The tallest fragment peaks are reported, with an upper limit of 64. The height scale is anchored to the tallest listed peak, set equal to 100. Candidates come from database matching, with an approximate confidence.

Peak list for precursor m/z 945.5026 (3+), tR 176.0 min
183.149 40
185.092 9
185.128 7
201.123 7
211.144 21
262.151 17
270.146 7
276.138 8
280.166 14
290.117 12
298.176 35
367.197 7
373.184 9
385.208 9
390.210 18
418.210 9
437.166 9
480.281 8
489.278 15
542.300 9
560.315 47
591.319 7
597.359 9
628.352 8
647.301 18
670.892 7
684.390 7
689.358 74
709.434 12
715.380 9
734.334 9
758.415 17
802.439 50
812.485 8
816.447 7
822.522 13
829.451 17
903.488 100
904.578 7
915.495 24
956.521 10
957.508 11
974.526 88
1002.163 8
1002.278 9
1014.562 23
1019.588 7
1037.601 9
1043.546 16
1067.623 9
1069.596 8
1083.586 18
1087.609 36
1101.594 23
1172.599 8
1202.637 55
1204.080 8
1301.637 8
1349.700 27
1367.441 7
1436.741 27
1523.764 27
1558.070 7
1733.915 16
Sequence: AAM(ox)KPISSLVSPLSSFDLATLEAVQSR (confident, 99%)
Molecular formula: C124H208N32O41S | Monoisotopic mass: 2833.4895 Da | Mass error: -1.3 ppm | Intensity explained: 82% | Cleavages seen: 20 of 26 | Taxon: Chlorobaculum tepidum | Neutral mass: 2833.486 Da | Order taken from the database: A1-M3, P5-I6, S8-L9, P12-L13, S26-R27
Ions assigned: 903.49 -> y8, 974.53 -> y9, 689.36 -> y6, 1202.64 -> y11, 802.44 -> y7, 560.32 -> y5, 183.15 -> internal PI-CO, 1087.61 -> y10, 298.18 -> internal PIS, 1523.76 -> y14, 1349.70 -> y12, 1436.74 -> y13, 915.50 -> b9, 1014.56 -> b10, 1101.59 -> b11, 211.14 -> internal PI, 647.30 -> internal PLSSFD, 1083.59 -> b11-H2O, 390.21 -> y3, 262.15 -> y2, 1733.92 -> y16, 489.28 -> y4, 280.17 -> internal PIS-H2O, 290.12 -> b3, 957.51 -> y9-NH3, 956.52 -> y9-H2O, 715.38 -> b7, 1037.60 -> b11-CH4SO, 437.17 -> internal SSFD, 373.18 -> y3-NH3, 185.09 -> internal SP, 385.21 -> internal PISS, 542.30 -> y5-H2O, 597.36 -> internal PISSLV, 418.21 -> b4, 1069.60 -> y10-H2O, 628.35 -> b6, 276.14 -> internal M(ox)K, 185.13 -> internal LA, 201.12 -> internal IS, 591.32 -> b12-NH3 2+

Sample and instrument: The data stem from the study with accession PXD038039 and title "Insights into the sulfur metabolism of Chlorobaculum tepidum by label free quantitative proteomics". The sample was obtained from Chlorobaculum tepidum TLS. The sample: material: whole cell lysate; time: 40 hours post incubation. Digestion protease: trypsin. How were the ions fragmented? By HCD.